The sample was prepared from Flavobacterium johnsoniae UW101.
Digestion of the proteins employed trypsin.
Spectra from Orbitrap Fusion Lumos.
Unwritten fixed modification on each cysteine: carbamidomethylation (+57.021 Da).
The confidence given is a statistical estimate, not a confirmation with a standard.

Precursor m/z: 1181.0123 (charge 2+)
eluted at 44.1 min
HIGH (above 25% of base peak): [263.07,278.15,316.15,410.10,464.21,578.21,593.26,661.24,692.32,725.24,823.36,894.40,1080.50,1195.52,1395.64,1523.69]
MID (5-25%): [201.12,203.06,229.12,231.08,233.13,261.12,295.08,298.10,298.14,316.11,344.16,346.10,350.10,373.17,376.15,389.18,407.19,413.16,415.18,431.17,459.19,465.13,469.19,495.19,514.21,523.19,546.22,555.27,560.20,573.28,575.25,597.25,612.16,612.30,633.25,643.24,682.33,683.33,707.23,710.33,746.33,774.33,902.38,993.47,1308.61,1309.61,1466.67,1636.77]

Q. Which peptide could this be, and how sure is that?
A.
#1 SDIDM(ox)M(ox)IGASLDSVAMVEGEMK - 99%

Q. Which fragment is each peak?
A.
mz,ion
593.26,y5
464.21,y4
894.40,y8
692.32,y6
1523.69,y15
823.36,y7
1080.50,y10
278.15,y2
410.10,int. DM(ox)M(ox)
1395.64,y13
263.07,int. DM(ox)
1195.52,y11
661.24,b6-CH4SO
725.24,b6
578.21,b5
316.15,b3
295.08,int. M(ox)M(ox)
575.25,y5-H2O
431.17,b4
560.20,b5-H2O
523.19,int. IDM(ox)M(ox)
993.47,y9
389.18,y3-H2O
1309.61,y12 isotope
774.33,b7-CH4SO
1308.61,y12
229.12,int. DI
1466.67,y14
316.11,int. EGE
376.15,int. IDM(ox)
413.16,b4-H2O
707.23,b6-H2O
1636.77,y16
203.06,b2
902.38,b9-CH4SO
373.17,int. DSVA
298.14,b3-H2O
407.19,y3
298.10,int. EGE-H2O
261.12,y2-NH3
415.18,int. VEGE
514.21,b5-CH4SO
201.12,int. SL

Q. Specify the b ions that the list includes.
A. b2, b3, b4, b5 and b6.

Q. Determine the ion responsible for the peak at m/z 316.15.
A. The peak at m/z 316.15 is b3: the first 3 residues (SDI), charge 1+.

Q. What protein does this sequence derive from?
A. Polyribonucleotide nucleotidyltransferase (pnp, A5FJZ1), residues 175 to 196.

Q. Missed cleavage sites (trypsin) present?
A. No site was missed.